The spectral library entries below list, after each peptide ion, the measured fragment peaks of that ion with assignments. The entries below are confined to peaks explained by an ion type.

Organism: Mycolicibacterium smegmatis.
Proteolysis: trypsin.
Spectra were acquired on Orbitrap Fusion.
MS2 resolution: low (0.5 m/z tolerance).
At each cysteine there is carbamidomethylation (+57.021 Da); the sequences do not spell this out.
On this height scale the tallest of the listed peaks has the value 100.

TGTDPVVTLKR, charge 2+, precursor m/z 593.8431
131.05 7 a2
159.03 27 b2
175.11 14 y1
242.11 8 b3-H2O
260.14 9 b3
375.16 13 b4
406.86 48 y7²⁺
416.29 5 y3
464.40 9 y8²⁺
505.93 5 y9-H2O²⁺
517.39 23 y4
518.32 4 y4 iso1
584.94 4 parent-H2O²⁺
616.47 35 y5
617.35 7 y5 iso1
715.43 13 y6
716.49 5 y6 iso1
795.47 4 y7-NH3
812.57 100 y7
813.54 28 y7 iso1
927.58 13 y8
928.56 5 y8 iso1
Est. probability: 0.99

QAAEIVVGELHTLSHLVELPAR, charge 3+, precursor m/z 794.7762
172.09 22 a2 or y3²⁺
175.14 36 y1
200.12 34 b2
343.19 29 y3
382.24 25 b4-H2O
383.21 37 b4-NH3
495.20 18 b5-H2O
496.24 25 b5-NH3 or y13³⁺
585.33 28 y5
624.19 23 y17³⁺
684.45 22 y6
687.34 21 y12²⁺
788.72 31 parent-H2O³⁺
797.36 23 y7
836.62 70 y15²⁺
934.60 27 y8
935.92 100 y17²⁺
983.13 26 y18-H2O²⁺
992.49 47 y18²⁺ or b10-H2O
1021.59 37 y9
1092.41 26 y20²⁺
1134.70 29 y10
1235.76 36 y11
Est. probability: 0.99

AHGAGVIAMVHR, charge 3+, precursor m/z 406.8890
169.13 62 b4²⁺
181.18 30 a2
209.18 100 b2
312.26 47 y2
394.23 54 b5
411.25 55 y3
493.29 61 b6
542.33 58 y4
613.40 53 y5
Est. probability: 0.99

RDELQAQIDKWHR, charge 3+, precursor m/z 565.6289
129.09 46 a1
175.15 78 y1
312.27 36 y2
313.68 38 y4²⁺
321.86 40 b5²⁺
357.33 27 b6²⁺
371.30 21 y5²⁺
401.23 52 b3
427.99 16 y6²⁺
498.29 72 y3
499.26 19 y3 iso1
514.32 78 b4
515.37 23 b4 iso1
614.34 18 a5
626.37 60 y4
627.47 29 y4 iso1
642.36 100 b5
643.31 42 b5 iso1
713.37 61 b6
714.40 22 b6 iso1
741.44 93 y5
742.46 42 y5 iso1
841.48 52 b7
842.46 26 b7 iso1
854.50 46 y6
982.60 16 y7
1069.61 15 b9
Est. probability: 0.99